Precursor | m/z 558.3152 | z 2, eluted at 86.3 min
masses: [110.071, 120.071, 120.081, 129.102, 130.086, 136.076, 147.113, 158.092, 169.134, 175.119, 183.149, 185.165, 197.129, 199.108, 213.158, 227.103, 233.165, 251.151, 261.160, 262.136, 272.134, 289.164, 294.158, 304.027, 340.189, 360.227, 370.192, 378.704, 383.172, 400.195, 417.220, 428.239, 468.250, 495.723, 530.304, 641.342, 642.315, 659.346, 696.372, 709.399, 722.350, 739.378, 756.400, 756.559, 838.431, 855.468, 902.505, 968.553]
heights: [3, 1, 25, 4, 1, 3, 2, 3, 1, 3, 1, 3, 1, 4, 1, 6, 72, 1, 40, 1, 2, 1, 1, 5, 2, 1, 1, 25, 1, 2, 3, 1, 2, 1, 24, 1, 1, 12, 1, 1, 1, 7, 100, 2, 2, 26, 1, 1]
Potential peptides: {"FIVPELQNR": "99%"}
Modifications: none
Precursor error: +2.1 ppm
Intensity explained: 91%
Bond coverage: 8 of 8
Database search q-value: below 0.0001
Protein: Monooxygenase (HCBAA847_2291, A0AAI8QHA4)
Position in protein: 414-422
Organism: Helicobacter cinaedi
Stretches of unproven order: none
Marked peaks: 175.12 y1, 289.16 y2, 417.22 y3, 530.30 y4, 659.35 y5, 756.40 y6, 378.70 y6++, 855.47 y7, 428.24 y7++, 968.55 y8, 261.16 b2, 360.23 b3, 158.09 y1-NH3, 272.13 y2-NH3, 400.20 y3-NH3, 641.34 y5-H2O, 642.32 y5-NH3, 739.38 y6-NH3, 370.19 y6-NH3++, 233.17 a2, 169.13 VP-CO internal, 185.17 IV-CO internal, 197.13 VP internal, 199.11 PE-CO internal, 213.16 IV internal, 227.10 PE internal, 340.19 PEL internal, 120.08 imm(F)

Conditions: Organism of origin: Helicobacter cinaedi CCUG 18818 = ATCC BAA-847. Bacterial cells lysed in SDS/urea, reduced with DTT, alkylated with iodoacetamide, trypsin digested, StageTip desalted; nanoLC on 50 cm C18 column, Q Exactive HF-X DDA top-15 HCD; Mascot and X! Tandem search. Recorded for this sample: strain: ATCC BAA-847. Proteins were digested with trypsin.